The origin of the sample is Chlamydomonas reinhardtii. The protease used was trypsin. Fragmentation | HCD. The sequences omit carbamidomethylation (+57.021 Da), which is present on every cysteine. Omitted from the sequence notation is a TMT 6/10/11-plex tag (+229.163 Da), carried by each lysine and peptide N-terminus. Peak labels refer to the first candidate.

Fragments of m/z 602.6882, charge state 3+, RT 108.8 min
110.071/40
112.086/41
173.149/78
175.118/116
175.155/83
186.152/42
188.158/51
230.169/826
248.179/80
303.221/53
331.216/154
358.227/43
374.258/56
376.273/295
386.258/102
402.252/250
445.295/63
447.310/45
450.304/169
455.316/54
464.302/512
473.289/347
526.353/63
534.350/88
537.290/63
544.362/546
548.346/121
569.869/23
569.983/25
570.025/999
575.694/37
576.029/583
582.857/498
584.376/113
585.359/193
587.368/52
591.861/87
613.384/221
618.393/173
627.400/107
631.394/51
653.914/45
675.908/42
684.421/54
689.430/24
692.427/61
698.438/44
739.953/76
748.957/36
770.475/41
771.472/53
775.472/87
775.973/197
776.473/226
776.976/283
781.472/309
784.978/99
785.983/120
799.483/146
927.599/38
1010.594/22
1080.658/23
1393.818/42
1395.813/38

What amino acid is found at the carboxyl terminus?
K, lysine.

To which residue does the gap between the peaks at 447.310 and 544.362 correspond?
Gap: 97.052 | Match: proline (P) | Residue mass: 97.053

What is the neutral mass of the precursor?
M = (m/z − 1.00728) × 3 = 1805.043 Da.

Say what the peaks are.
ion	m/z
y1 +K	376.273
y2 +A	447.310
y3 +P	544.362
b1 +T	331.216
b2 +A	402.252
b3 +A	473.289
b5 +PK	927.599
b5++	464.302
b7++ +PA	548.346
y3-H2O	526.353
y4-H3PO4	613.384
y5-H3PO4	684.421
y6-H3PO4	781.472
y7-H3PO4++	569.869
y8-H3PO4++	618.393
y9-H3PO4++	653.914
y10-H3PO4++	689.430
b8-H3PO4++	582.857
a1	303.221
a2	374.258
a3	445.295
parent-H3PO4+++	570.025
internal PK	455.316
cleaved tag	230.169

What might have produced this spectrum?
{"TAAPKPAS(+79.97)PAK": "99%"}

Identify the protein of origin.
Cilia- and flagella-associated protein 54 (CFAP54, A8J666), residues 2179 to 2189; the same sequence is also encoded elsewhere (other genes: 1).

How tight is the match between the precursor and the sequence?
Calculation gives m/z 602.6880, hence an error of +0.4 ppm.

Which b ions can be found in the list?
b1, b2, b3, b5 and b7.

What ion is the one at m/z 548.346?
Ion: b7++. m/z: 548.346. Corresponds to the first 7 residues (TAAPKPA), charge 2+.